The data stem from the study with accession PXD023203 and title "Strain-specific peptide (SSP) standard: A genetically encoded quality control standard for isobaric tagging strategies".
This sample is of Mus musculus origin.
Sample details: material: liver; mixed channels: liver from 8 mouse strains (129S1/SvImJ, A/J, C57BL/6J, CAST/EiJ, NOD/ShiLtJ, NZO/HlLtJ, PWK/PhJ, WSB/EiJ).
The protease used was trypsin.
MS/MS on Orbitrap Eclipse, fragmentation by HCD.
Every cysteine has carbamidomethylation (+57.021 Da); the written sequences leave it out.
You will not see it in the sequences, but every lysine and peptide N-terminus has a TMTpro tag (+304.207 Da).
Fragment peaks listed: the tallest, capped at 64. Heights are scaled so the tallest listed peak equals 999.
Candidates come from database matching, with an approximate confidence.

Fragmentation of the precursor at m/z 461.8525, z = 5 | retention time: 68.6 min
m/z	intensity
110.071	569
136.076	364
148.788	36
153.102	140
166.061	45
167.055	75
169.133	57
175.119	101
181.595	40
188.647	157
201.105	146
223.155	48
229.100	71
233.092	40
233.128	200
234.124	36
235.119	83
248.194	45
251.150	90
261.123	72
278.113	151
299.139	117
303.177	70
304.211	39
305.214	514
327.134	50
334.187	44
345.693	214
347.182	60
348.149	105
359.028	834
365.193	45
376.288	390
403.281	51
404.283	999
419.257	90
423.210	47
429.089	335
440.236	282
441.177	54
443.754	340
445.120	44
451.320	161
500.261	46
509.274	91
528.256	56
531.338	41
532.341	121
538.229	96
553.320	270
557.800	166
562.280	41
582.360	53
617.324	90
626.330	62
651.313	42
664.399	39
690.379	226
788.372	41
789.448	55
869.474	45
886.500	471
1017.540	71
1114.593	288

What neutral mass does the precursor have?
The neutral mass is 2304.226 Da, from (m/z − 1.00728) × 5.

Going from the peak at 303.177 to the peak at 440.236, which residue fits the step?
Taking the difference yields 137.059, in agreement with histidine (H), residue mass 137.059.

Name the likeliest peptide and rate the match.
VPYYNIHPMPVHLHQR
Certainty: 99%

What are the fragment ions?
175.119 -> y1; 303.177 -> y2; 440.236 -> y3; 553.320 -> y4; 690.379 -> y5; 345.693 -> y5++; 789.448 -> y6; 886.500 -> y7; 443.754 -> y7++; 1017.540 -> y8; 509.274 -> y8++; 1114.593 -> y9; 557.800 -> y9++; 626.330 -> y10++; 404.283 -> b1; 664.399 -> b3; 423.210 -> y3-NH3; 869.474 -> y7-NH3; 376.288 -> a1; 201.105 -> int PM-CO; 223.155 -> int IH-CO; 229.100 -> int PM; 233.128 -> int PY-CO; 235.119 -> int HP; 251.150 -> int IH; 261.123 -> int PY; 278.113 -> int YN; 299.139 -> int YY-CO; 327.134 -> int YY; 334.187 -> int PVH; 365.193 -> int NIH; 441.177 -> int YYN; 528.256 -> int YNIH; 538.229 -> int PYYN; 562.280 -> int PMPVH; 651.313 -> int PYYNI; 788.372 -> int PYYNIH; 110.071 -> H immonium; 136.076 -> Y immonium; 305.214 -> whole tag

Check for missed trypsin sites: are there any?
None were missed.

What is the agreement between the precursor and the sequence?
The calculated m/z equals 461.8528; accordingly, the error equals -0.6 ppm.

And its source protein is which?
GDH/6PGL endoplasmic bifunctional protein (H6pd, Q8CFX1), residues 644 to 659.